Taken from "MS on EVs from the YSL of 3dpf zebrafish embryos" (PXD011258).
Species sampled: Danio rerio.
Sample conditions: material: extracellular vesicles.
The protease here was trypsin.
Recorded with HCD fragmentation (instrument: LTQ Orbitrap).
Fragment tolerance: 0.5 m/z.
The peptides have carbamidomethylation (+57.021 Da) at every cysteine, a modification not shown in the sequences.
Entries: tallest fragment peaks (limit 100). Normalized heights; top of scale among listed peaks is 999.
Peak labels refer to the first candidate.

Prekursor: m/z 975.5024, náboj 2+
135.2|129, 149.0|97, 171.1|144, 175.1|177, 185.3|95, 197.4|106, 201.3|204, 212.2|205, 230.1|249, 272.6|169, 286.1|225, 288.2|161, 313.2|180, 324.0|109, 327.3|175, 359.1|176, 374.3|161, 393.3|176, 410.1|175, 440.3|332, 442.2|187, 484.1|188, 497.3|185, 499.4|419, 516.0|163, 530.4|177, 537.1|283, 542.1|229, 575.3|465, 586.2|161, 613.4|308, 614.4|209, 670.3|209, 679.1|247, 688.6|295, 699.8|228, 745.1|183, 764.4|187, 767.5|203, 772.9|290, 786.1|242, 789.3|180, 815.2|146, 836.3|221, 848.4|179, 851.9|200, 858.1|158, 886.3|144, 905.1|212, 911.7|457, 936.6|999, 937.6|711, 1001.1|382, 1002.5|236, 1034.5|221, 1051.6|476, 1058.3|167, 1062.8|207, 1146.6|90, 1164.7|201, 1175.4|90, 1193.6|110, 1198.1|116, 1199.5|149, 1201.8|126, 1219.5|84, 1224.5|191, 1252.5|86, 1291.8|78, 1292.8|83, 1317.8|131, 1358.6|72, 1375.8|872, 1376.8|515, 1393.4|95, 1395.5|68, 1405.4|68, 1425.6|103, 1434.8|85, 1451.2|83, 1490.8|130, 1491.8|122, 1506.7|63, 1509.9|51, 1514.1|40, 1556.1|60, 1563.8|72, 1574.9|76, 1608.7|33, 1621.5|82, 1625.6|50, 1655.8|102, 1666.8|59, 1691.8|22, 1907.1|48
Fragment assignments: 175.1: y1; 212.2: b3-H2O; 230.1: b3; 288.2: y2; 359.1: b4; 442.2: b5-H2O; 499.4: y4; 575.3: b6; 613.4: y5; 688.6: y12 2+; 786.1: b8; 936.6: y8; 937.6: y8 13C; 1034.5: y9-NH3; 1051.6: y9; 1164.7: y10; 1224.5: b12; 1358.6: y12-NH3; 1375.8: y12; 1376.8: y12 13C; 1434.8: b14-NH3; 1490.8: y13; 1491.8: y13 13C; 1574.9: y14-NH3
Proposed sequence: ASAETDPNLDPLLNPNIR, very strong
PTMs: none
Molecular formula: C83H136N24O30
Calculated monoisotopic mass: 1948.9854 Da
Precursor error: +2.5 ppm
Cleavages seen: 12 of 17
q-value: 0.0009
Organism: Danio rerio
Observed mass: 1948.990 Da